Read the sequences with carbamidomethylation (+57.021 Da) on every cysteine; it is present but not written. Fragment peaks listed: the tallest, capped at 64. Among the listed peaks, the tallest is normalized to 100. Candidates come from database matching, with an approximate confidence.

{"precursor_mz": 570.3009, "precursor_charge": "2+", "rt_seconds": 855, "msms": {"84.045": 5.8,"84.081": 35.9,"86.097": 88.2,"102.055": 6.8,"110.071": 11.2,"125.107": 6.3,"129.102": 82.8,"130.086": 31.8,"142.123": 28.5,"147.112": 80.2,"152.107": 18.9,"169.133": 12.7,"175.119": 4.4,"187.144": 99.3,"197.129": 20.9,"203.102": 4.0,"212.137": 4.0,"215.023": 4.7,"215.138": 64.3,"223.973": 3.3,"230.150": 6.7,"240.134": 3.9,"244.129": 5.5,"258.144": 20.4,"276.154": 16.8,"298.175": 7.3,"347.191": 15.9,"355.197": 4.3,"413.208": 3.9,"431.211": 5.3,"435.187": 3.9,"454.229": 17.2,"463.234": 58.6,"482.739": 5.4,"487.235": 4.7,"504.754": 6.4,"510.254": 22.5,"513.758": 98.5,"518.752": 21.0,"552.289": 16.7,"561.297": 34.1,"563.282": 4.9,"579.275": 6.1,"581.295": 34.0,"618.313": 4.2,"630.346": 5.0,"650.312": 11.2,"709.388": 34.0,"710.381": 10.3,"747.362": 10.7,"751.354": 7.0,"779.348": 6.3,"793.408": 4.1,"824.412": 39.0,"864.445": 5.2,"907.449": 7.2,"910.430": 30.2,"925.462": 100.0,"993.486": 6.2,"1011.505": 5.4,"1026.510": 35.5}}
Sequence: LTTDKAYAEK
Chance of being right: 99%
Molecular formula: C50H82N12O18
Order not fixed by the main ion series: none
Annotated peaks: y1 +K at 147.112; y2 +E at 276.154; y3 +A at 347.191; y4 +Y at 510.254; y5 +A at 581.295; y6 +K at 709.388; y6^2 at 355.197; y7 +D at 824.412; y8 +T at 925.462; y8^2 at 463.234; y9 +T at 1026.510; y9^2 at 513.758; b2 +LT at 215.138; b4 +TD at 431.211; b6 +KA at 630.346; b7 +Y at 793.408; b8 +A at 864.445; b9 +E at 993.486; y1-H2O at 129.102; y1-NH3 at 130.086; y2-H2O at 258.144; y5-H2O at 563.282; y8-H2O at 907.449; y8-H2O^2 at 454.229; y9-H2O^2 at 504.754; b2-H2O at 197.129; b3-H2O at 298.175; a2 at 187.144; parent-H2O^2 at 561.297; TT internal at 203.102; DK internal at 244.129; AYAE internal at 435.187; imm. E-H2O at 84.045; imm. K-NH3 at 84.081; imm. L/I at 86.097; imm. E at 102.055

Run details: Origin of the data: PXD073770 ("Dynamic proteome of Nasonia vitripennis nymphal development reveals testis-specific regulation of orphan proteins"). The material is from Nasonia vitripennis. The proteins underwent trypsin digestion. Instrument of acquisition: Q Exactive HF.